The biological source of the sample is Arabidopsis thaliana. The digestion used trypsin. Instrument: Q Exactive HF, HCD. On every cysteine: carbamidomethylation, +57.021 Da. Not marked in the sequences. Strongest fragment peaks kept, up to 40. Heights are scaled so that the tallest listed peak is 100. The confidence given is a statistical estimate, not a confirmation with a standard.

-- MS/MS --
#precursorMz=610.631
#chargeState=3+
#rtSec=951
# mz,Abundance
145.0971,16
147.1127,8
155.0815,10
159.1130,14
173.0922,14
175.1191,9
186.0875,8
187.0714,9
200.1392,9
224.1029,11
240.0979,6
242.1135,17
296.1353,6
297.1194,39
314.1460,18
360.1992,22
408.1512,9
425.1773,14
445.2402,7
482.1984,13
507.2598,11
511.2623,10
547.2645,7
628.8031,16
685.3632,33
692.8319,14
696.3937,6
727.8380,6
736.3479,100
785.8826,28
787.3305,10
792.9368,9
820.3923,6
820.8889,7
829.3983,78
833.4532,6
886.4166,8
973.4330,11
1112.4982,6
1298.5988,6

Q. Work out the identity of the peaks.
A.
ion	m/z
a2	145.10
b2-H2O	155.08
b2	173.09
y1	175.12
internal-NA	186.09
internal-EG	187.07
b3-H2O	242.11
y3	360.20
y9 2+	507.26
y11 2+	628.80
y6	685.36
y12 2+	692.83
y13-NH3 2+	727.84
y13 2+	736.35
y14 2+	785.88
y15-H2O 2+	820.39
y15-NH3 2+	820.89
y15 2+	829.40

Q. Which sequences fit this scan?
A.
  ATSVSQNEGRDPLDNAR	secure